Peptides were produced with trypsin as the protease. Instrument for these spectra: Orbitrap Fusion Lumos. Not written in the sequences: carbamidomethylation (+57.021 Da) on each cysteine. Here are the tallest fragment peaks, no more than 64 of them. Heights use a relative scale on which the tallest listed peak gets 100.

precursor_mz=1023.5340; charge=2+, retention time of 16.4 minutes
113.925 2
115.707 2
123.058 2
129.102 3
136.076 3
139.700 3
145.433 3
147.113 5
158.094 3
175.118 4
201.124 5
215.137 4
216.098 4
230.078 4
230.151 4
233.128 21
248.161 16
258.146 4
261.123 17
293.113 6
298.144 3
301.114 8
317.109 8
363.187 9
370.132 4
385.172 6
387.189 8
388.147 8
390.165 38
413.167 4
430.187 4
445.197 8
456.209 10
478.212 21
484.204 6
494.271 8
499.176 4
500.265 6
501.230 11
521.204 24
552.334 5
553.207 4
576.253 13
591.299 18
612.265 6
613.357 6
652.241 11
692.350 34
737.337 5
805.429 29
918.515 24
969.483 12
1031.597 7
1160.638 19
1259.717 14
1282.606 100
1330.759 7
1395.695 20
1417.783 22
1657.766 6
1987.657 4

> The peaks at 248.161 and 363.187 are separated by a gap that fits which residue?
Delta = 115.026; match: aspartate (D) (residue mass 115.027).

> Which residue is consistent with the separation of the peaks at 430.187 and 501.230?
A difference of 71.043 is observed; it matches alanine (A), residue mass 71.037.

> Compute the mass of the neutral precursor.
2045.053 Da, the result of (m/z minus 1.00728) times 2.

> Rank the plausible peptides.
LSDNAQSAVEILLTIDDTK
Confidence: very strong

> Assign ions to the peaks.
129.102  y1-H2O
147.113  y1
201.124  b2
230.151  y2-H2O
248.161  y2
258.146  internal-SAV
298.144  b3-H2O
301.114  internal-DNA
317.109  internal-SDN
363.187  y3
387.189  internal-SAVE
388.147  internal-SDNA
413.167  b4-NH3
430.187  b4
478.212  y4
484.204  b5-NH3
501.230  b5
591.299  y5
612.265  b6-NH3
692.350  y6
805.429  y7
918.515  y8
1031.597  y9
1160.638  y10
1259.717  y11
1330.759  y12
1417.783  y13

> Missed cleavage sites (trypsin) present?
Missed cleavages: none.

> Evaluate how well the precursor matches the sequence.
By calculation the m/z is 1023.5337, which means an error of +0.3 ppm.

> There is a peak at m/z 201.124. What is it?
The annotation at m/z 201.124 is b2, which stands for the first 2 residues (LS), charge 1+.

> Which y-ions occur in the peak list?
y1, y2, y3, y4, y5, y6, y7, y8, y9, y10, y11, y12 and y13.